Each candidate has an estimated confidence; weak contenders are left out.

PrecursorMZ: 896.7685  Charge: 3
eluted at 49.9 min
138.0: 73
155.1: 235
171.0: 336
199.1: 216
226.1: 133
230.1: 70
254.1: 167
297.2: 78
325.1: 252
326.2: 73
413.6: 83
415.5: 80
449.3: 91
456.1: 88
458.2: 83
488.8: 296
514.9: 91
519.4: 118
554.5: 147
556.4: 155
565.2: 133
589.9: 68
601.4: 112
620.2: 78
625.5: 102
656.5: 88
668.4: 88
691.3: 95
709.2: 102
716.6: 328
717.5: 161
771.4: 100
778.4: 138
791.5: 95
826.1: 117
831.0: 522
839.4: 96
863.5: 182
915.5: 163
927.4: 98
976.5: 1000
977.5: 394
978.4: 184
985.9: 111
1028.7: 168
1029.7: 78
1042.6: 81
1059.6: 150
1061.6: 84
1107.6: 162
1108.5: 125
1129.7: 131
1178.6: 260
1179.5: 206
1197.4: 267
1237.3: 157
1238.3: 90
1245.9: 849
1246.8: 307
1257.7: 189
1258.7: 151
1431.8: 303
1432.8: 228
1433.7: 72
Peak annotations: {"y4": 519.4, "y6": 691.3, "y7": 778.4, "y9": 976.5, "y9^2": 488.8, "y10": 1107.6, "y11": 1178.6, "y11^2": 589.9, "y14": 1431.8, "y14^2": 716.6, "y16^2": 831.0, "y23^2": 1197.4, "y24^2": 1245.9, "b2": 199.1, "b9": 915.5, "b11": 1129.7, "b12": 1257.7, "b16^2": 791.5, "y15-H2O^2": 771.4, "a2": 171.0, "y10^2 or y16^3": 554.5, "y9+i": 977.5, "y10+i": 1108.5, "y11+i": 1179.5, "b12+i": 1258.7, "y14+i": 1432.8}
Peptide candidates:
1. TPPPSYNSALTQPGVAMPTSGDSERK 0.90
Formula: C114H182N32O41S | Share of listed intensity explained: 60% | Backbone bonds with an ion: 12 of 25 | Protein: UV radiation resistance-associated protein (Uvrag, Q8K245) | Protein positions: 517-542 | Protein's organism: Mus musculus | Measured neutral mass: 2687.284 Da

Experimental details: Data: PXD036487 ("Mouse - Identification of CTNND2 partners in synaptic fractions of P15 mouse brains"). Sample source (organism): Mus musculus. Sample conditions: strain: Swiss; material: brain synaptic membrane fraction; time: postnatal day 15. Protease for the digest: trypsin. Spectra from Orbitrap Fusion, fragmentation method HCD. The fragment scans are low resolution (about ±0.5 m/z).